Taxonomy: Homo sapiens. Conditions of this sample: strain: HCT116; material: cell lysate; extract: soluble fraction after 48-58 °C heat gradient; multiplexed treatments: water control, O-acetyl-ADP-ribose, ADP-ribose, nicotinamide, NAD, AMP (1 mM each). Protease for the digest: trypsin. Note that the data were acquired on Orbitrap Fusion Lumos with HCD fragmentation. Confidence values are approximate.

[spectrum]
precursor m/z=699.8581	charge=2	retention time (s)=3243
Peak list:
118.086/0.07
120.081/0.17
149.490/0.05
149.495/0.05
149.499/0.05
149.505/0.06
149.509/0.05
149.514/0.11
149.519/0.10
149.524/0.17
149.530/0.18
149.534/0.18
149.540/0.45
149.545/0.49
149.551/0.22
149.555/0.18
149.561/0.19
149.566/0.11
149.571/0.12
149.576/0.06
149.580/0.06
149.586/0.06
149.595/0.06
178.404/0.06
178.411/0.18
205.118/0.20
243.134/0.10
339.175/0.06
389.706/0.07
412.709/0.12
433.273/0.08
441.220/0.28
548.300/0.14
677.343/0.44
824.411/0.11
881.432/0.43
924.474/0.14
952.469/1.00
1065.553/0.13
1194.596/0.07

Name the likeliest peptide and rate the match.
[TMTpro]-QDEFGALESV, probability 0.99

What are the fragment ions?
118.086 y1 | 120.081 F immonium | 205.118 y2 | 243.134 internal LE | 433.273 b1 | 548.300 b2 | 677.343 b3 | 824.411 b4 | 881.432 b5 | 924.474 a6 | 952.469 b6 | 1065.553 b7 | 1194.596 b8

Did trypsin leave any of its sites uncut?
None present.

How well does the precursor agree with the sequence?
The calculated m/z comes out at 699.8572, for an error of +1.2 ppm.